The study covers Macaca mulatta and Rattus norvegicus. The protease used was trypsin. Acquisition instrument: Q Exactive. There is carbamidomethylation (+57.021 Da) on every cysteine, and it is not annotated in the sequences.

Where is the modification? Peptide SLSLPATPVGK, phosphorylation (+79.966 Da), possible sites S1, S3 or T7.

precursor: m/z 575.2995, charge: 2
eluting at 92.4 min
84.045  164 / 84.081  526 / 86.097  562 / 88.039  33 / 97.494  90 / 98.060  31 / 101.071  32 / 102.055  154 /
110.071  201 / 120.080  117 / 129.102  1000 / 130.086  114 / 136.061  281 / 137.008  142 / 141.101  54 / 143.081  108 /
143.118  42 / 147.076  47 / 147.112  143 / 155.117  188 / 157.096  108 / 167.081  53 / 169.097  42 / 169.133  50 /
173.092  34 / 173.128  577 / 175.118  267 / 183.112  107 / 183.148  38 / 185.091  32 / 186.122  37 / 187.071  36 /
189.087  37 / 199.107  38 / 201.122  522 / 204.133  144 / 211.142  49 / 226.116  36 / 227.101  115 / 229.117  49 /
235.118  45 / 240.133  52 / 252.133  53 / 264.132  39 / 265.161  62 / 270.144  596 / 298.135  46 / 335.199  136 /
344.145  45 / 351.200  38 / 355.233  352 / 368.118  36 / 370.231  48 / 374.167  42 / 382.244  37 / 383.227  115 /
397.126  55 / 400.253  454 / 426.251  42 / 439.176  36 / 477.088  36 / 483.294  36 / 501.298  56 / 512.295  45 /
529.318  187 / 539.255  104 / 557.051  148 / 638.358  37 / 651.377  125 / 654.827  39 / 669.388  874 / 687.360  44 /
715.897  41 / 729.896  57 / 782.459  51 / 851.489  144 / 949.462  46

The modification resides on S3; written in full, SLS[Phospho]LPATPVGK. S3, not S1, is consistent with b2 at 201.122 and y9 at 949.462. When tested against y7²⁺ at 335.199, y5 at 501.298 and y7 at 669.388, the placement at S3 holds and the placement at T7 does not.

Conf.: high, 99%
Annotated peaks: 129.102 [y1-H2O], 669.388 [y7], 270.144 [b3-H3PO4], 173.128 [a2], 86.097 [L/I immonium], 84.081 [K-NH3 immonium], 201.122 [b2], 400.253 [y4], 204.133 [y2], 851.489 [y9-H3PO4], 147.112 [y1], 335.199 [y7²⁺], 651.377 [y7-H2O], 383.227 [b4-H3PO4], 130.086 [y1-NH3], 157.096 [VG internal], 183.112 [b2-H2O], 501.298 [y5], 141.101 [PA-CO internal], 211.142 [LP internal], 949.462 [y9], 169.097 [PA internal], 426.251 [y9-H3PO4²⁺], 199.107 [TP internal], 183.148 [LP-CO internal], 382.244 [y4-H2O], 186.122 [y2-H2O], 483.294 [y5-H2O], 368.118 [b3], 173.092 [AT internal]